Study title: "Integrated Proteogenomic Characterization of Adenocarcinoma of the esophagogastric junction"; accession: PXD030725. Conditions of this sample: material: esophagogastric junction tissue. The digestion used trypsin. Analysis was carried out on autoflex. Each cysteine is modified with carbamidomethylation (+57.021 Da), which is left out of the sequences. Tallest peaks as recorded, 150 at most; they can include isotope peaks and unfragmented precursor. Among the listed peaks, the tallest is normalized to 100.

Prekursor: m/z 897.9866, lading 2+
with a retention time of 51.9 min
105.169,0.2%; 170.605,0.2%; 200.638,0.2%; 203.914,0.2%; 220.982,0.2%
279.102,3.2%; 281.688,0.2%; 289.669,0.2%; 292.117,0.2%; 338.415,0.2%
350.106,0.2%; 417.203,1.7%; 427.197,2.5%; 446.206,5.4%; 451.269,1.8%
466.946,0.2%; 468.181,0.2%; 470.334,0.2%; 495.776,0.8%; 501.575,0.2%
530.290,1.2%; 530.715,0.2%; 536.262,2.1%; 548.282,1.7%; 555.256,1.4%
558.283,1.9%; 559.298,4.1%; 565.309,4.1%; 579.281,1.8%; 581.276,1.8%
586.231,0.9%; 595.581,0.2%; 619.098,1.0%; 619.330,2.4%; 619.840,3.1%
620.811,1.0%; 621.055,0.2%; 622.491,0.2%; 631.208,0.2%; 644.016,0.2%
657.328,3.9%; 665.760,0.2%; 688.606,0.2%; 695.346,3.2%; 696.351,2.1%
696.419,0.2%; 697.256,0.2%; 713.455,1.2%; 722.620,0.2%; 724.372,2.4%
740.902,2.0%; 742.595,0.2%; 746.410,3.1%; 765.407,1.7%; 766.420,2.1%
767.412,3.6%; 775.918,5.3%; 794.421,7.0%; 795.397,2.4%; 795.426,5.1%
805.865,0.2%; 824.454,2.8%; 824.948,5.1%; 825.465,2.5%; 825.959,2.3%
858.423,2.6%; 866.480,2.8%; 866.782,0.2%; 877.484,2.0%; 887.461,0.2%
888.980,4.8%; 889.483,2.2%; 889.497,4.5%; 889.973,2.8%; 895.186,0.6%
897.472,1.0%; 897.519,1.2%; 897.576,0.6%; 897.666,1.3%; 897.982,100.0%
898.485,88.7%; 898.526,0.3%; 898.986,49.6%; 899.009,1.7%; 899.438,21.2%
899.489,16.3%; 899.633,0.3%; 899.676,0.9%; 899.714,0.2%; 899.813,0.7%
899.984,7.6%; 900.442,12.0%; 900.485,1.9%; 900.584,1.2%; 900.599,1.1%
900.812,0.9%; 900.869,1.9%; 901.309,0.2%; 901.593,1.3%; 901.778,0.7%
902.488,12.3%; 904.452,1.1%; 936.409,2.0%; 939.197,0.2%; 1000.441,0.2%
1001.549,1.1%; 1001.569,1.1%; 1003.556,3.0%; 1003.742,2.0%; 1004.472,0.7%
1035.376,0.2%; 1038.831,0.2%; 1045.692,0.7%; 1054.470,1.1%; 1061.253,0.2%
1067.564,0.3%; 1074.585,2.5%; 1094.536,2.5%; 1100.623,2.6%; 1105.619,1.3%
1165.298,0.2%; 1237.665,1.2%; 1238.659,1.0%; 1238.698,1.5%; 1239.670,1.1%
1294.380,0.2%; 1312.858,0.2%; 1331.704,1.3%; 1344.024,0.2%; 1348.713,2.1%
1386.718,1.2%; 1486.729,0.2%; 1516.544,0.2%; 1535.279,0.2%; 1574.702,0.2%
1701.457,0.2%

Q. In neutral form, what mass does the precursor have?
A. From (m/z − 1.00728) × 2 we get 1793.959 Da.

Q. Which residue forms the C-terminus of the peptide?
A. R = arginine.

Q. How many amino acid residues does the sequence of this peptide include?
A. It has 16 residues.

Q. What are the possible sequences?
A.
  FPAEIHVVHLSTAFAR	almost certain, 99%

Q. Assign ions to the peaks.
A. 427.20 b4-H2O | 548.28 y5-NH3 | 558.28 b5 | 565.31 y5 | 619.33 y11++ | 695.35 b6 | 696.35 b6 isotope | 765.41 y7 | 766.42 b14-H2O++ | 767.41 y14-NH3++ | 775.92 y14++ | 794.42 b7 | 795.43 b7 isotope | 824.45 y15++ | 888.98 precursor-H2O++ | 889.48 precursor-H2O++ isotope | 897.98 precursor++ | 898.49 precursor++ isotope | 898.99 precursor++ 2nd isotope | 899.49 precursor++ 3rd isotope | 902.49 y8 | 1001.55 y9 | 1100.62 y10 | 1237.67 y11 | 1238.66 y11 isotope | 1239.67 y11 2nd isotope | 1331.70 b12

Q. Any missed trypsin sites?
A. Missed sites: 0.